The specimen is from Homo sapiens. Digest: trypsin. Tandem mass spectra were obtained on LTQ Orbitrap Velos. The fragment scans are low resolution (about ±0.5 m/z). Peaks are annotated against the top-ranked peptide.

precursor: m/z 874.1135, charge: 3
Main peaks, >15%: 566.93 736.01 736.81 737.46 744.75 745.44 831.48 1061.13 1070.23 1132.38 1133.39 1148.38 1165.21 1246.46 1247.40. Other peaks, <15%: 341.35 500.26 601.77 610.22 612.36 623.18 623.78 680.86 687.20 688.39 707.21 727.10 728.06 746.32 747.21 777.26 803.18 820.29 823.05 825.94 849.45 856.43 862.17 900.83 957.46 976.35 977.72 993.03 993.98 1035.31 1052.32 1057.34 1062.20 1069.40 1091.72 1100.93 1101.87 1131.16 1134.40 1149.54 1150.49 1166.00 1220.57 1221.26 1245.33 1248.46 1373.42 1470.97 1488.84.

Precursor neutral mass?
Take the m/z, subtract 1.00728, multiply what remains by 3, and you get 2619.319 Da.

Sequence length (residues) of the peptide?
The peptide is 24 residues long.

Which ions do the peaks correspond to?
y9 at 1035.31, y10 at 1132.38, y11 at 1245.33, y11^2+ at 623.18, y12 at 1373.42, y12^2+ at 687.20, y15^2+ at 823.05, y17^2+ at 900.83, y18^2+ at 957.46, y19^2+ at 993.03, y20^2+ at 1057.34, y21^2+ at 1100.93, y22^2+ at 1165.21, y23^2+ at 1246.46, y23^3+ at 831.48, b6 at 707.21, b7 at 820.29, b9 at 976.35, b11 at 1148.38, b13^2+ at 688.39, b14^2+ at 744.75, b19^2+ at 1061.13, b7-17 at 803.18, y10 isotope at 1133.39, b11 isotope at 1149.54

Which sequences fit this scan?
KYKSEALGVGDVKLPC[+57.0215]EMDAQGPK
Match confidence: 99%

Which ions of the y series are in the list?
y9, y10, y11, y12, y15, y17, y18, y19, y20, y21, y22 and y23.

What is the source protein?
Testin (TES, Q9UGI8), residues 181 to 204.

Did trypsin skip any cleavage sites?
Cleavage was missed after K1, K3 and K13, for a total of 3.

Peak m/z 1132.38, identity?
m/z 1132.38 is labelled y10, which refers to the last 10 residues (PCEMDAQGPK), charge 1+.